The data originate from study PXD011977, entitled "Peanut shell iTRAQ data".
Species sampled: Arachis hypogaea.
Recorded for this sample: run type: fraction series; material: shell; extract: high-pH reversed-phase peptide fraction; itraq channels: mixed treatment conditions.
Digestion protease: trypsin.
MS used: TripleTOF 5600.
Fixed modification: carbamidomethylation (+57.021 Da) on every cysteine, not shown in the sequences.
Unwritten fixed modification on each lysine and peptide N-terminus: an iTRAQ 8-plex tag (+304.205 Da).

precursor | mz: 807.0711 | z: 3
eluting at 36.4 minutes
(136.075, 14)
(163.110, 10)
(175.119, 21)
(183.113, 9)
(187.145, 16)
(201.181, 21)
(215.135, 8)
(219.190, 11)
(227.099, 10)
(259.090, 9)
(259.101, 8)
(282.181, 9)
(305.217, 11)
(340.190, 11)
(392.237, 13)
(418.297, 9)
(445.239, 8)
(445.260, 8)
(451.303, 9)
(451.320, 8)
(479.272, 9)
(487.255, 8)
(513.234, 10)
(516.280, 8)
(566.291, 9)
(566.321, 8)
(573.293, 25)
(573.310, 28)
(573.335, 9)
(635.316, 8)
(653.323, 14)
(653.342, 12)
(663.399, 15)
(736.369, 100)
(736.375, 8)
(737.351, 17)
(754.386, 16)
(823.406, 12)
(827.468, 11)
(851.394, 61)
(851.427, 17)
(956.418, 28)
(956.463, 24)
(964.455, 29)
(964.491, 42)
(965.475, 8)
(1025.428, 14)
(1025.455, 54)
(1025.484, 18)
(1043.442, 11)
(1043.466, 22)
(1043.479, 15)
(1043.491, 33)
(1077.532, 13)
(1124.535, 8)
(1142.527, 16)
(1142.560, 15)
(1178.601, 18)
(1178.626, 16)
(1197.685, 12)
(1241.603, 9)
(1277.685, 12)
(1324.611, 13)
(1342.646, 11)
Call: SSSSTSDSVVTLLDYGAGNVR (0.99)
PTMs: only the fixed ones
Formula: C94[13C]7H167N28[15N]O39
Precursor error: -11.0 ppm
Explained intensity: 38%
Bond coverage: 15 of 20
Precursor neutral mass: 2418.191 Da
Specificity: one end was not made by the enzyme
Order not fixed by the main ion series: S1-S2, S6-D7, G18-V20
Labelled peaks: imm Y = 136.08; y1 = 175.12; y4 = 445.26; b2 = 479.27; y5 = 516.28; y6 = 573.31; b4 = 653.34; y7 = 736.38; b5 = 754.39; b6-H2O = 823.41; y8 = 851.39; b7 = 956.46; y9 = 964.49; b8-H2O = 1025.46; b8 = 1043.48; b9-H2O = 1124.54; b9 = 1142.56; y11 = 1178.63; b10 = 1241.60; y12 = 1277.69; b11 = 1342.65